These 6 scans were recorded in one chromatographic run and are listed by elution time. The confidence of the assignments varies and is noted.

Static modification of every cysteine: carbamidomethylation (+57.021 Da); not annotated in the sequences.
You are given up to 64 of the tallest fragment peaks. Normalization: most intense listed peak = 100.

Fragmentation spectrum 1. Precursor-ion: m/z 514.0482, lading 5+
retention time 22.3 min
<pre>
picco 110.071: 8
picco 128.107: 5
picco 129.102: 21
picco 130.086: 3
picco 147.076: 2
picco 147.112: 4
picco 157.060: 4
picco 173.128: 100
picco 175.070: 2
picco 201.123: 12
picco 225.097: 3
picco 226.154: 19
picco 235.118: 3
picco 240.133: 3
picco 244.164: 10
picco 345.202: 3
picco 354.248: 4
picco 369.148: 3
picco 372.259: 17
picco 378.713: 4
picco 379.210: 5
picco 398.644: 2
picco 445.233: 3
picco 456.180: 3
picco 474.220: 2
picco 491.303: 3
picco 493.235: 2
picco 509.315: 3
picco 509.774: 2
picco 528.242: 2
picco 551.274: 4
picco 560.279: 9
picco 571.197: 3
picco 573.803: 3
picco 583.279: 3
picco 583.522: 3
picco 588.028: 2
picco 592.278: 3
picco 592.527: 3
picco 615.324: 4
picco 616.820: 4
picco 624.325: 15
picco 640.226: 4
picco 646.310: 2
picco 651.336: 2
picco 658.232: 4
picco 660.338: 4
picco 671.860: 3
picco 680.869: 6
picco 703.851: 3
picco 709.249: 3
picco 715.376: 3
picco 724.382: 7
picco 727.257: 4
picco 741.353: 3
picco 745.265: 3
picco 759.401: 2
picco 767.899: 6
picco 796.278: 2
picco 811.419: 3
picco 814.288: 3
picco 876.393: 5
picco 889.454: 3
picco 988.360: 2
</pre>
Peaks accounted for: none made
Sequence: not identified

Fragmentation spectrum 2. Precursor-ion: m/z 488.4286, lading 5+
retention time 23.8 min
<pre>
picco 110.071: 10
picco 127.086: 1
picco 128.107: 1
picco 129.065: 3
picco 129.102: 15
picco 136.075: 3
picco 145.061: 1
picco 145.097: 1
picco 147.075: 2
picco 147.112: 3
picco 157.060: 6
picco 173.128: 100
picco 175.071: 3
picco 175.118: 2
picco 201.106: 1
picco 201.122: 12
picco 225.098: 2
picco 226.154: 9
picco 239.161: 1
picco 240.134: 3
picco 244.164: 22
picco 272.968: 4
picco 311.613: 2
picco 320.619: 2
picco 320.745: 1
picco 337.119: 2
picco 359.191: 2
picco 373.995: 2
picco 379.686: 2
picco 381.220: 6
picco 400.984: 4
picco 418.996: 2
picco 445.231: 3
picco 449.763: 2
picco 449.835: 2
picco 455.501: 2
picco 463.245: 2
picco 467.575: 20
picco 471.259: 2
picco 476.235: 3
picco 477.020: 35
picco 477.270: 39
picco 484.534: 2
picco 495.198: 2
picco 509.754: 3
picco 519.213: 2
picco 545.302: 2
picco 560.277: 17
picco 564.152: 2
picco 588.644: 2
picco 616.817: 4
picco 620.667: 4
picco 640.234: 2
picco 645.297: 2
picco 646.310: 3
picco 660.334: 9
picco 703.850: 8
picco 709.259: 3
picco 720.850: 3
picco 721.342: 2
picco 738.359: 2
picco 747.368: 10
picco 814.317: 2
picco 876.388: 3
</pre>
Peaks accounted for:
147.112	y(1)+
244.164	y(2)+
381.220	y(3)+
445.231	y(7)++
509.754	y(8)++
560.277	y(9)++
616.817	y(10)++
660.334	y(11)++
703.850	y(12)++
747.368	y(13)++
201.122	b(2)+
129.102	y(1)-H2O+
226.154	y(2)-H2O+
738.359	y(13)-H2O++
240.134	b(3)-H2O+
173.128	a(2)+
145.061	GS internal
147.075	SS-CO internal
157.060	SS-H2O internal
175.071	SS internal
225.098	SH internal
359.191	TEK internal
110.071	Imm-H
Sequence: SLGSSHSN(deam)SSSSSLTEKDQHHPK - 0.75; SLGSSHSNSSSSSLTEKDQHHPK as its M+1 isotope - 0.20
The 1 Da shift has two readings: isotope or deamidation.
Protein match: Protein FAM76B (FAM76B, Q5HYJ3)
Organism: Homo sapiens

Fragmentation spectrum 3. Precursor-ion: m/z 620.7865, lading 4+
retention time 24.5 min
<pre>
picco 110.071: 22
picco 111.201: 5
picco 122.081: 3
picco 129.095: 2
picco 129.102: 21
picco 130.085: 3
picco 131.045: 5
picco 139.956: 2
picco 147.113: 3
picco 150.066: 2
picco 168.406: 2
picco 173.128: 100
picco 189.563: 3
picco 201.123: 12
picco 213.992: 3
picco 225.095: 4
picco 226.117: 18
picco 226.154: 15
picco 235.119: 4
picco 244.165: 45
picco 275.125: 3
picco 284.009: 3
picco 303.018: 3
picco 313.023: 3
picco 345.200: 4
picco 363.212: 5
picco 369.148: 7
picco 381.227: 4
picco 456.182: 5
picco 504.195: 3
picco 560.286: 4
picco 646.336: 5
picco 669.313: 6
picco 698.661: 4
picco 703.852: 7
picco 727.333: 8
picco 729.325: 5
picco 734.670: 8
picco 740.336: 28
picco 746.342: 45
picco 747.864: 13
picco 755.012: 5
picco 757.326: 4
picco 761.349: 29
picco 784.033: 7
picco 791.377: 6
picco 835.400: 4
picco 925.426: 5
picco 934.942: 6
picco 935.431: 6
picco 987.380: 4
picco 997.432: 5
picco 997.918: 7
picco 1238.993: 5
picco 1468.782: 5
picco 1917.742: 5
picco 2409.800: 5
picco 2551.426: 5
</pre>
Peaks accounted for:
147.113	y(1)+
244.165	y(2)+
381.227	y(3)+
646.336	y(5)+
560.286	y(9)++
703.852	y(12)++
934.942	y(17)++
669.313	y(18)+++
727.333	y(20)+++
784.033	y(22)+++
131.045	b(1)+
746.342	b(21)+++
129.102	y(1)-H2O+
130.085	y(1)-NH3+
226.154	y(2)-H2O+
363.212	y(3)-H2O+
226.117	b(2)-H2O+
369.148	GSSH internal
110.071	Imm-H
Sequence: (carb)-SLGSSHSNSSSSSLTEKDQHHPK - 0.90
Mods: carbamylation on the N-terminus
Protein match: Protein FAM76B (FAM76B, Q5HYJ3)
Organism: Homo sapiens

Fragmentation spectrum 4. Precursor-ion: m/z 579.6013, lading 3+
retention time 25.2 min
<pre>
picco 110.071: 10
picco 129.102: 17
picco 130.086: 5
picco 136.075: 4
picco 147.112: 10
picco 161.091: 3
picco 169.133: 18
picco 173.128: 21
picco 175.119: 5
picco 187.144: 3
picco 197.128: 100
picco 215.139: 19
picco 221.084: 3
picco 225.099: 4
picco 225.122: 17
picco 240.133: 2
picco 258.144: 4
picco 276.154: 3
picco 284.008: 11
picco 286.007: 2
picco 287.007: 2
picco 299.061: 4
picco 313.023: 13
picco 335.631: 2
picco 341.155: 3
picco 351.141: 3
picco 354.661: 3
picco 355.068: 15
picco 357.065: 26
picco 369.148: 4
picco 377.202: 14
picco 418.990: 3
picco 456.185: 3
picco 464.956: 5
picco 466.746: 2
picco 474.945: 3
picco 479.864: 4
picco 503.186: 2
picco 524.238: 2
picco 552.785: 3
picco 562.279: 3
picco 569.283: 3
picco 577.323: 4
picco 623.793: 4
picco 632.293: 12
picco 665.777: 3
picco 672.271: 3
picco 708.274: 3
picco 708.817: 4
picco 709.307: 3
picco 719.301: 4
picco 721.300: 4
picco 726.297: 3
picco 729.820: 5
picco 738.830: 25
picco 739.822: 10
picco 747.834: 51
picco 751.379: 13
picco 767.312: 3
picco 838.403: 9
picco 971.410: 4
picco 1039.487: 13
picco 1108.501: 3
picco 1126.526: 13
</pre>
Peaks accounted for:
147.112	y(1)+
276.154	y(2)+
377.202	y(3)+
577.323	y(5)+
751.379	y(7)+
1039.487	y(10)+
1126.526	y(11)+
632.293	y(12)++
747.834	y(15)++
129.102	y(1)-H2O+
130.086	y(1)-NH3+
258.144	y(2)-H2O+
1108.501	y(11)-H2O+
738.830	y(15)-H2O++
225.122	b(2)-H2O+
215.139	a(2)+
369.148	GSSH internal
110.071	Imm-H
Sequence: (ac)-SLGSSHSNSSSSSLTEK - 0.99
Mods: acetylation on the N-terminus
Protein match: Protein FAM76B (FAM76B, Q5HYJ3)
Organism: Homo sapiens

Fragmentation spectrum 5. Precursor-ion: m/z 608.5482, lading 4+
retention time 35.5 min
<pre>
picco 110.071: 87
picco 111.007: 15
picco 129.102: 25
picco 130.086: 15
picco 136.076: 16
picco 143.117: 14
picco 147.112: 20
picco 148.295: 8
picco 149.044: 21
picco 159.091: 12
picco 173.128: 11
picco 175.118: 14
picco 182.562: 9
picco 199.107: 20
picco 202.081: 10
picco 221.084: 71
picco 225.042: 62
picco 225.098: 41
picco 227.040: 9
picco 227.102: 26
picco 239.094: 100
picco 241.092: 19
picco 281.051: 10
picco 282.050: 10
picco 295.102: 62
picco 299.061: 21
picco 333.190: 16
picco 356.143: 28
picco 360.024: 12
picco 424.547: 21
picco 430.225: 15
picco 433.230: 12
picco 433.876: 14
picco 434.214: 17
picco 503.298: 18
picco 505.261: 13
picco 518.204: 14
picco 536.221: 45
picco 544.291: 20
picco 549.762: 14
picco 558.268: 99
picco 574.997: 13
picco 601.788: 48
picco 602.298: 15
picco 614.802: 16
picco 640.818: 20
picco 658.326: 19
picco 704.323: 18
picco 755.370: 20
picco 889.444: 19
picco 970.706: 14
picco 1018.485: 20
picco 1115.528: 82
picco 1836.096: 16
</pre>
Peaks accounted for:
147.112	y(1)+
333.190	y(2)+
503.298	y(4)+
889.444	y(7)+
1018.485	y(8)+
601.788	y(10)++
225.098	b(2)+
536.221	b(5)+
1115.528	b(10)+
558.268	b(10)++
614.802	b(11)++
658.326	b(12)++
129.102	y(1)-H2O+
130.086	y(1)-NH3+
518.204	b(5)-H2O+
549.762	b(10)-NH3++
199.107	PE-CO internal
202.081	SN internal
227.102	PE internal
356.143	PEE internal
110.071	Imm-H
159.091	Imm-W
Sequence: HSSSHHKISNLSPEEEQGLWK as its M+1 isotope - 0.90
Mods: none
Protein match: Protein FAM76B (FAM76B, Q5HYJ3)
Organism: Homo sapiens

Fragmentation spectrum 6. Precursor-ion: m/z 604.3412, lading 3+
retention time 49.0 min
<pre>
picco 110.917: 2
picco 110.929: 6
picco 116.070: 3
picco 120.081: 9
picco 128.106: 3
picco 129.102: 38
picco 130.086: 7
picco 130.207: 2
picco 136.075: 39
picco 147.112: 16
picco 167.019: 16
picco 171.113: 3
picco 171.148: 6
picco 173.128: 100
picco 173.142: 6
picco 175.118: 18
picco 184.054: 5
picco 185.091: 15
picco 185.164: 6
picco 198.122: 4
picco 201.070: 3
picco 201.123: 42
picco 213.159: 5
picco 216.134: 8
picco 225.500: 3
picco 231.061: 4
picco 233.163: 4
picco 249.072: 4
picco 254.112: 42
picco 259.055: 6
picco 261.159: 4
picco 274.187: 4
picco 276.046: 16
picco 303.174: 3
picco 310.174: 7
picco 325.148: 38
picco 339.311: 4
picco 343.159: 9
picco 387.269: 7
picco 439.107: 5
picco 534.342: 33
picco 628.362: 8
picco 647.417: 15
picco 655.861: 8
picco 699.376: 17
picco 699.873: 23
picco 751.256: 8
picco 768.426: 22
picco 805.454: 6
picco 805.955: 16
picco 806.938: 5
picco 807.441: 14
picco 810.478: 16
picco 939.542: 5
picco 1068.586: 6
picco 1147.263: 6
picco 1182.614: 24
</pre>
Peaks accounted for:
175.118	y(1)+
274.187	y(2)+
387.269	y(3)+
534.342	y(4)+
647.417	y(5)+
810.478	y(6)+
1182.614	y(9)+
655.861	y(10)++
699.376	y(11)++
805.454	y(13)++
201.123	b(2)+
173.128	a(2)+
185.164	VI-CO internal
198.122	SK-H2O internal
213.159	VI internal
216.134	SK internal
233.163	LF-CO internal
261.159	LF internal
120.081	Imm-F
136.075	Imm-Y
699.873	y(11)++ isotope
805.955	y(13)++ isotope
Sequence: TVIVSKDEQYLFLVR as its M+1 isotope - 0.90
Mods: none
Protein match: Sortilin-related receptor (SORL1, Q92673)
Organism: Homo sapiens

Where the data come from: Sample species: Homo sapiens. Protein cleavage by trypsin. The fragmentation method was HCD.